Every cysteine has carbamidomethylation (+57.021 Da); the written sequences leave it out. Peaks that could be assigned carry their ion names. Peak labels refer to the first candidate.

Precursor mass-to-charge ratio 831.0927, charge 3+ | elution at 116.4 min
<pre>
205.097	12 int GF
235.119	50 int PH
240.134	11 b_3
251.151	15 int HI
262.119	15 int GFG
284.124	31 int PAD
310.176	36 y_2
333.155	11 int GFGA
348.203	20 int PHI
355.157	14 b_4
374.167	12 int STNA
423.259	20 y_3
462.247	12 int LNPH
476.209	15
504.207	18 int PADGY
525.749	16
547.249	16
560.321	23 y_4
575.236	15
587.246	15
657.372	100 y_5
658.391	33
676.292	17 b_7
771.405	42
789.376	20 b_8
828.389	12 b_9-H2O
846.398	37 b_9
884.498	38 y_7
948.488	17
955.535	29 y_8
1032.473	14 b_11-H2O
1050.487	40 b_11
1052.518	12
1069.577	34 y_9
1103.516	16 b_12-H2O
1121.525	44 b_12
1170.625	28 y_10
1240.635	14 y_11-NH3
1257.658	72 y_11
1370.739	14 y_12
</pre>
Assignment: APADGYTIGFGAISTNALNPHIYK, 0.75; else PAADGYTIGFGAISTNALNPHIYK, 0.25
The order of two neighbouring residues is in doubt.

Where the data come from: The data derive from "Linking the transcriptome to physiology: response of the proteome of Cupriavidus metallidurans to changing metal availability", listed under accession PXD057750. organism=Cupriavidus metallidurans CH34. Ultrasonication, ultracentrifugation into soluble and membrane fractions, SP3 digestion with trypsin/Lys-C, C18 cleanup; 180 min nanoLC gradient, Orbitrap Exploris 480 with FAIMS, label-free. Sample conditions: medium: Tris-buffered mineral salt medium with sodium gluconate. Proteins were subjected to digestion with trypsin. Fragment spectra were generated by HCD and measured on Orbitrap Exploris 480.